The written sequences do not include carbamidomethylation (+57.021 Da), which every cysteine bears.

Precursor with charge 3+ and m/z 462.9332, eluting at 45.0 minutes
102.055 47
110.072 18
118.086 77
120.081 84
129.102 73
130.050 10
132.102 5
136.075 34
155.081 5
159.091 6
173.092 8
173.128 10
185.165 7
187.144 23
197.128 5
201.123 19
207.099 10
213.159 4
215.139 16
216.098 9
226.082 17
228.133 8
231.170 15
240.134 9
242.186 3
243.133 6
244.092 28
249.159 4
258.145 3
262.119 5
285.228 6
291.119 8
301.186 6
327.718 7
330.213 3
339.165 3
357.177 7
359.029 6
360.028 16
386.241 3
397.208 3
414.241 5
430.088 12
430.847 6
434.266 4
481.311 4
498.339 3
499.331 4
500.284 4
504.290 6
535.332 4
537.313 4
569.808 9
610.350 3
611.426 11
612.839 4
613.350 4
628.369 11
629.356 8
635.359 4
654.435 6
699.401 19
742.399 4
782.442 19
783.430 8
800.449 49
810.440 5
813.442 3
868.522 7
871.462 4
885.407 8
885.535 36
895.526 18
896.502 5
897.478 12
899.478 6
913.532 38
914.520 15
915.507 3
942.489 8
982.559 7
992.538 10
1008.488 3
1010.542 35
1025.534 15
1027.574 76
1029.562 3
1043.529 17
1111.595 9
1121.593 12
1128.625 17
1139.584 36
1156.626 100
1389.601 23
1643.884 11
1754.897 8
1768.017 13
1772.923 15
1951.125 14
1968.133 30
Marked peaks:
- 118.09: y1
- 231.17: y2
- 258.15: b2
- 386.24: b3
- 499.33: b4
- 628.37: b5
- 699.40: b6
- 800.45: b7
- 913.53: b8
- 1027.57: b9
- 1156.63: b10
- 635.36: b11++
- 213.16: y2-H2O
- 742.40: y7-NH3
- 240.13: b2-H2O
- 481.31: b4-H2O
- 610.35: b5-H2O
- 782.44: b7-H2O
- 783.43: b7-NH3
- 895.53: b8-H2O
- 896.50: b8-NH3
- 1010.54: b9-NH3
- 1139.58: b10-NH3
- 569.81: b10-H2O++
- 885.54: a8
- 1128.63: a10
- 339.17: internal INE-H2O
- 357.18: internal INE
- 102.06: Imm-E
Shortlist:
1. KEKLEATINELV | 0.99
Modified residues: none; Chemical formula: C61H107N15O21; Monoisotopic mass: 1385.7766 Da; Precursor mass error: +0.8 ppm; Backbone bonds with an ion: 10 of 11; Protein match: Thioredoxin (TXN, P10599); Position in protein: 94-105; Precursor neutral mass: 1385.778 Da; Residues whose order the peaks leave open: K1-E2

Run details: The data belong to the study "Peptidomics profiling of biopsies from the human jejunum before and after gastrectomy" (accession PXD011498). Material from Homo sapiens was analysed. The study asks whether the peptide hormone content of the human jejunum changes after total gastrectomy, which could explain the raised plasma GLP-1 and PYY seen after surgery. Jejunal biopsies taken at surgery were compared with endoscopic biopsies from the same site after surgery, using intact-peptide LC-MS/MS. Recorded for this sample: material: jejunum biopsy tissue; extract: peptides, guanidine HCl homogenate, acetonitrile precipitation, HLB solid phase extraction, reduced and alkylated. No enzymatic digestion preceded the measurement of these peptides. The instrument used was Q Exactive.